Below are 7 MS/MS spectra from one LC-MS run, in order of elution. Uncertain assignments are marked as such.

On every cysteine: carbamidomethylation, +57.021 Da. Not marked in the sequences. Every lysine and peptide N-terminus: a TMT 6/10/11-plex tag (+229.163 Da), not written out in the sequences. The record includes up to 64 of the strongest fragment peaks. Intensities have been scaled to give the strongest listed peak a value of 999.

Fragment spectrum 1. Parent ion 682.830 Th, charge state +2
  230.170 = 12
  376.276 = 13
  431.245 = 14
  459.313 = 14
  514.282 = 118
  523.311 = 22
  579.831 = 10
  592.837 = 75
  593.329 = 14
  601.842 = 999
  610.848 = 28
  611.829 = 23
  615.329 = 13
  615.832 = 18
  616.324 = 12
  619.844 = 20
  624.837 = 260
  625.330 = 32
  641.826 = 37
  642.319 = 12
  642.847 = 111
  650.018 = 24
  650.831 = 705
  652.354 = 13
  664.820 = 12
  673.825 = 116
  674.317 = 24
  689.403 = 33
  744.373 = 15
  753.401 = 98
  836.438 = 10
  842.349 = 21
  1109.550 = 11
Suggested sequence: SNT(+79.97)TEM(+15.99)K [0.95] or S(+79.97)NTTEM(+15.99)K [0.05]
Assignments under the best match: {"precursor-CH4SO 2+": 650.831, "b3-H3PO4": 514.282, "precursor-H2O 2+": 673.825, "y4": 753.401, "y4-CH4SO": 689.403, "precursor-NH3 2+": 674.317, "y2": 523.311, "b5": 842.349, "b5-H3PO4": 744.373, "y2-CH4SO": 459.313, "b2": 431.245, "y1": 376.276, "b4-H3PO4": 615.329, "y3": 652.354, "cleaved tag": 230.170, "y5-H3PO4": 836.438}

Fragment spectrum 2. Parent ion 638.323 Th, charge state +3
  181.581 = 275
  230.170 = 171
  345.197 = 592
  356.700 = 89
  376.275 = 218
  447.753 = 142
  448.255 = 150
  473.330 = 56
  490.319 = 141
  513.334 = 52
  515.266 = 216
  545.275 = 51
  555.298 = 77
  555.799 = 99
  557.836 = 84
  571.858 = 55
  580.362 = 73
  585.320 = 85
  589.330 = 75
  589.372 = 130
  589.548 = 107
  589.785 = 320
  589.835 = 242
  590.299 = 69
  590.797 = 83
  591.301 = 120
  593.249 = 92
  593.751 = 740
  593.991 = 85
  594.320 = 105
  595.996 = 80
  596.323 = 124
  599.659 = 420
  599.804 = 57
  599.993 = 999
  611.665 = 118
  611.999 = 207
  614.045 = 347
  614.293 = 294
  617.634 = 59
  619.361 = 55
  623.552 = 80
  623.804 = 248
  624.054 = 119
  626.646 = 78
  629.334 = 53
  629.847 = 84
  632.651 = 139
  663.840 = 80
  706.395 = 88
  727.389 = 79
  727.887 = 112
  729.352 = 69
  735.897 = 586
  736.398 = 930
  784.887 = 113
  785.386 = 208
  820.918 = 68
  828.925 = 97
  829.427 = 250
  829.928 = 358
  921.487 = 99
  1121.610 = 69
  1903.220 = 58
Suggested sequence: DPNRIS(+79.97)TNSENK [0.99]
Assignments: {"y11-H3PO4 2+ iso1": 736.398, "b1": 345.197, "y11-H3PO4 2+": 735.897, "y1": 376.275, "y11 2+ iso1": 785.386, "cleaved tag": 230.170, "b6-H3PO4 2+ iso1": 448.255, "b6-H3PO4 2+": 447.753, "y2": 490.319, "precursor-NH3 3+": 632.651, "y11 2+": 784.887, "b8-H3PO4 2+ iso1": 555.799, "y6": 921.487, "b4 2+": 356.700, "y4": 706.395, "b8-H3PO4 2+": 555.298, "y3": 619.361}

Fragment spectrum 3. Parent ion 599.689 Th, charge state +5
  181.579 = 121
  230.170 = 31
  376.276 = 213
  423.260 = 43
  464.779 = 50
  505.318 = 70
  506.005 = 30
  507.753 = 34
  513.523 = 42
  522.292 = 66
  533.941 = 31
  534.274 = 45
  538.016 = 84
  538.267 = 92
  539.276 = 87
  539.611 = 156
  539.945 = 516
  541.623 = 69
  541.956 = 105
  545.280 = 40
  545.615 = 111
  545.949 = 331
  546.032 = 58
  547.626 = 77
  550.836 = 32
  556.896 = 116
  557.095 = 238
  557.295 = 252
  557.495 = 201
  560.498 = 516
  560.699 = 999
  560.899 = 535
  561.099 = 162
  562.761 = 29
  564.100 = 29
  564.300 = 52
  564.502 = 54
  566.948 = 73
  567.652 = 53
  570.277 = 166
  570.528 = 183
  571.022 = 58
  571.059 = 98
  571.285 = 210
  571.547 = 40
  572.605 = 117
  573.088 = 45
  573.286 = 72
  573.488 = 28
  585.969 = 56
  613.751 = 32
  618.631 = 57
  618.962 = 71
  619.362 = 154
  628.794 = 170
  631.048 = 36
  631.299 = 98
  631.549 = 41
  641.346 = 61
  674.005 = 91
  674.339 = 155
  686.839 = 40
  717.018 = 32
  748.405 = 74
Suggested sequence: EKET(+79.97)DDEKGT(+79.97)HEENEK [0.90]
Assignments: {"y1": 376.276, "b5 2+": 571.285, "b6 2+": 628.794, "y3": 619.362, "y4": 748.405, "y11 3+ iso1": 618.962, "y2": 505.318, "b5-H3PO4 2+": 522.292, "y11 3+": 618.631, "b4-H3PO4 2+": 464.779, "b3 2+": 423.260, "y6 2+": 507.753, "cleaved tag": 230.170}

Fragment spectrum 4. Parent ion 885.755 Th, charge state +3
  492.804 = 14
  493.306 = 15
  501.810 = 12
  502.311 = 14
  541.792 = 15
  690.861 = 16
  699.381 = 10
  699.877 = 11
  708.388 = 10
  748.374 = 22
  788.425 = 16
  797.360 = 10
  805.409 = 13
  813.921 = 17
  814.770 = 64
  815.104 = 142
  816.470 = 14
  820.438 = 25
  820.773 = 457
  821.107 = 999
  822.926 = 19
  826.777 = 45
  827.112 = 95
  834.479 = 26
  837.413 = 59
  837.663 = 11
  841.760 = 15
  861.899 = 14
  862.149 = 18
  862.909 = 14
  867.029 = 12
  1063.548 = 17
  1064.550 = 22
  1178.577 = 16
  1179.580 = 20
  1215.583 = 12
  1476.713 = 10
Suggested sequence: RKGS(+79.97)DIS(+79.97)DDNDESIEK [0.90]
Assignments: {"y5": 834.479, "b5-H2O": 1064.550, "y8 iso1": 1179.580, "y7": 1063.548, "y8": 1178.577, "b5-H3PO4 2+ iso1": 493.306, "b5 2+": 541.792, "b5-H3PO4 2+": 492.804, "y5-H2O": 816.470}

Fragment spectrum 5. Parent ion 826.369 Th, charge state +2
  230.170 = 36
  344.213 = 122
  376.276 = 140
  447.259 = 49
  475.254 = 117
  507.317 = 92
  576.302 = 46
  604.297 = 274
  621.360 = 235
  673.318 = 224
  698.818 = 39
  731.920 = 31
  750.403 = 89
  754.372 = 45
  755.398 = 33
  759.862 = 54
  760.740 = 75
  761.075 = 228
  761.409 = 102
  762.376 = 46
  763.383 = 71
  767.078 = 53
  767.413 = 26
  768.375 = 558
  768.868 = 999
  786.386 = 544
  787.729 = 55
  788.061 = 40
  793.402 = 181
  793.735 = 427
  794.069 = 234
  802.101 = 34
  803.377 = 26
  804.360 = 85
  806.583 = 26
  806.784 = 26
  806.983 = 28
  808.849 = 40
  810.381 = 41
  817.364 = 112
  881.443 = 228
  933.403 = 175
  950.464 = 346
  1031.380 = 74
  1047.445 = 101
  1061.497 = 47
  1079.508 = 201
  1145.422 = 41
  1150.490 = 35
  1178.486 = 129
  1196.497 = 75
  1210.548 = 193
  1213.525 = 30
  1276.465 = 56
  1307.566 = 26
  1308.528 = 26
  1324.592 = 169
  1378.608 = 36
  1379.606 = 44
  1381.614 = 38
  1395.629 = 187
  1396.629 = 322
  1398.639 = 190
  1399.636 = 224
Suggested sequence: NMES(+79.97)MENMK [0.99]
Assignments: {"y6-H3PO4": 950.464, "b3": 604.297, "y3": 621.360, "y5": 881.443, "b4-H3PO4": 673.318, "y7-H3PO4": 1079.508, "y8-H3PO4": 1210.548, "b6-H3PO4": 933.403, "y1": 376.276, "b8-H3PO4": 1178.486, "b1": 344.213, "b2": 475.254, "precursor-H2O 2+": 817.364, "b7-H3PO4": 1047.445, "y2": 507.317, "y4": 750.403, "b5-H3PO4": 804.360, "b6": 1031.380, "b8": 1276.465, "a2": 447.259, "a3": 576.302, "b7": 1145.422, "cleaved tag": 230.170, "y8": 1308.528}

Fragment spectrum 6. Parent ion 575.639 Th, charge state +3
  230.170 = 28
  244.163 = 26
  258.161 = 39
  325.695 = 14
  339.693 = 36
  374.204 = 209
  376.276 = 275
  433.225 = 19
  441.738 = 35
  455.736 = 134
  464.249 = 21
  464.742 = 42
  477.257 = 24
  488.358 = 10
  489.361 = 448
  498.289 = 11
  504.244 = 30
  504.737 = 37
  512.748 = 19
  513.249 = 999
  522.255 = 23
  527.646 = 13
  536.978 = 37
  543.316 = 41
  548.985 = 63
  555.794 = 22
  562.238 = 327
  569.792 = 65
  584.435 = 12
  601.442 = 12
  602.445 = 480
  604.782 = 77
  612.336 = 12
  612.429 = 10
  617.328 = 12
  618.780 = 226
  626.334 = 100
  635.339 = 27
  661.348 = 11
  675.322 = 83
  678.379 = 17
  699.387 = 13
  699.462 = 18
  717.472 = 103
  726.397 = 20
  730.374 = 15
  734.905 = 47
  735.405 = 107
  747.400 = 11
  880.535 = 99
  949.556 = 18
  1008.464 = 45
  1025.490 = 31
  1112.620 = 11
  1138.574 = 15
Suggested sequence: REYS(+79.97)YDILK [0.99]
Assignments: {"b6-H3PO4 2+": 513.249, "y3": 602.445, "y2": 489.361, "b6 2+": 562.238, "y1": 376.276, "b7 2+": 618.780, "b4-H3PO4 2+": 374.204, "b5-H3PO4 2+": 455.736, "y4": 717.472, "b8-H3PO4 2+": 626.334, "y5": 880.535, "b8 2+": 675.322, "b7-H3PO4 2+": 569.792, "b2 2+": 258.161, "b3 2+": 339.693, "b6-H3PO4": 1025.490, "cleaved tag": 230.170, "y6-H3PO4": 949.556, "y4-H2O": 699.462, "b3": 678.379, "b7-H3PO4": 1138.574, "y3-H2O": 584.435, "y7-H3PO4": 1112.620, "b4-H3PO4": 747.400, "b3-NH3": 661.348, "b2-NH3": 498.289}

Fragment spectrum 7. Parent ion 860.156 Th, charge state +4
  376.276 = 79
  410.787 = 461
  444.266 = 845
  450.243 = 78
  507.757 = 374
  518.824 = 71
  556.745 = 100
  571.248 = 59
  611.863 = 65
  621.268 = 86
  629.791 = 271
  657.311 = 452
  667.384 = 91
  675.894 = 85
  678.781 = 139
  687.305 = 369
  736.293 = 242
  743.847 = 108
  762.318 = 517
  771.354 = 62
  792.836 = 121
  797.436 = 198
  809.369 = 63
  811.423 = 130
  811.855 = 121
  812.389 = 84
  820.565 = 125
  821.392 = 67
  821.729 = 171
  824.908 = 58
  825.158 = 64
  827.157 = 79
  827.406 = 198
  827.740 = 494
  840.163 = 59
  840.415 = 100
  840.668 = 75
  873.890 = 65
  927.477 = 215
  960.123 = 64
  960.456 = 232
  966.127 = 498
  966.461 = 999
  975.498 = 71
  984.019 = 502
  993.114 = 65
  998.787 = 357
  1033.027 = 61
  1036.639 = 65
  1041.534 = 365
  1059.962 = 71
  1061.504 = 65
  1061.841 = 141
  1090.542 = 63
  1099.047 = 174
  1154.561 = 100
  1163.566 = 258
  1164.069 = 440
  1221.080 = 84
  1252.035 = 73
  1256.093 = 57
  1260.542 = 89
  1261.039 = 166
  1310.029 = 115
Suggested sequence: VDTRES(+79.97)DEDDLMENEQWTDSKK [0.70] or VDT(+79.97)RESDEDDLMENEQWTDSKK [0.30]
Assignments under the best match: {"b2": 444.266, "y12 2+": 984.019, "y3 2+": 410.787, "y15 2+ iso1": 1164.069, "b7-H3PO4 2+": 507.757, "b10-H3PO4 2+": 687.305, "y13 2+": 1041.534, "y20 3+": 998.787, "b9-H3PO4 2+": 629.791, "y15 2+": 1163.566, "b10 2+": 736.293, "y11 2+": 927.477, "y9 2+": 797.436, "y14 2+": 1099.047, "b19-H3PO4 2+ iso1": 1261.039, "b9 2+": 678.781, "y3": 820.565, "b11 2+": 792.836, "b11-H3PO4 2+": 743.847, "b7 2+": 556.745, "y15-H2O 2+": 1154.561, "y7-NH3 2+": 667.384, "b19-H3PO4 2+": 1260.542, "b8 2+": 621.268, "y7 2+": 675.894, "y16 2+": 1221.080, "y1": 376.276, "b6-H3PO4 2+": 450.243, "y5 2+": 518.824, "y12-NH3 2+": 975.498, "y5": 1036.639, "b13-H3PO4 2+": 873.890, "y6 2+": 611.863, "b12-H3PO4 2+": 809.369, "y14-NH3 2+": 1090.542, "y13-NH3 2+": 1033.027}

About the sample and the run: The specimen is from Plasmodium falciparum 3D7. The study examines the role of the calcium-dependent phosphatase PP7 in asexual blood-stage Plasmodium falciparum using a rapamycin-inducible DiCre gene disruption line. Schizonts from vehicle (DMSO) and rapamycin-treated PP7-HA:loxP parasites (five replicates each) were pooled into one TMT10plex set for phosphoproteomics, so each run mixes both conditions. Conditions of this sample: strain: 3D7 DiCre PP7-HA:loxP; material: schizonts (saponin-lysed parasite pellet); medium: RPMI 1640 with Albumax II in human erythrocytes; extract: SMOAC phosphopeptide enrichment, basic reversed-phase fractionation; tmt channels: vehicle (DMSO) vs rapamycin-induced PP7 disruption, 5 each; fraction: fraction 4. Protein digestion was performed with trypsin. The mass spectrometer used was Orbitrap Eclipse, with CID as the fragmentation method.